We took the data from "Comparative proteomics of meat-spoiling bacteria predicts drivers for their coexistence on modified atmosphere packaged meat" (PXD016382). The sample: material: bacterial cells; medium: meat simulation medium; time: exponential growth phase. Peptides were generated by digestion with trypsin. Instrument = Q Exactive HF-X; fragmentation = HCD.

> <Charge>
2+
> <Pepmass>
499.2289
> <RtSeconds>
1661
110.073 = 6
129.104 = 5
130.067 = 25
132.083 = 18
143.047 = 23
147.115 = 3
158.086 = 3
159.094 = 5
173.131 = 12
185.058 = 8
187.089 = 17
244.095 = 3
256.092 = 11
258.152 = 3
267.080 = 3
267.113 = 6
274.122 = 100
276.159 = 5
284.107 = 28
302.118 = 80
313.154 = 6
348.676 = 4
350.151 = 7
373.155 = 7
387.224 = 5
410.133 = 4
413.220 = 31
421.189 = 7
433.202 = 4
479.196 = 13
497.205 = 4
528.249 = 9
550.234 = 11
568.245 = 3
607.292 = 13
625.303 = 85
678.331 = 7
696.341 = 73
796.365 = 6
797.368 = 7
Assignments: immonium H 110.073; y1-H2O 129.104; y1 147.115; immonium W 159.094; internal-HE 267.113; a2 274.122; y2 276.159; b2-H2O 284.107; b2 302.118; y5^2 313.154; y6^2 348.676; internal-PDH 350.151; b3 373.155; y3 413.220; internal-APDH 421.189; y7-NH3^2 433.202; internal-PDHE 479.196; y4 528.249; y5-H2O 607.292; y5 625.303; y6-H2O 678.331; y6 696.341
Candidates, best first:
* DWAPDHEK - 0.99
Molecular formula: C44H60N12O15 | Error: +13.2 ppm | Matched intensity: 75% | Bond coverage: 6 of 7 | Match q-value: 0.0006 | Source protein: YdbC family protein (CKN69_10895, A0A2R8A0P0) | Location: 43-50 | Precursor neutral mass: 996.443 Da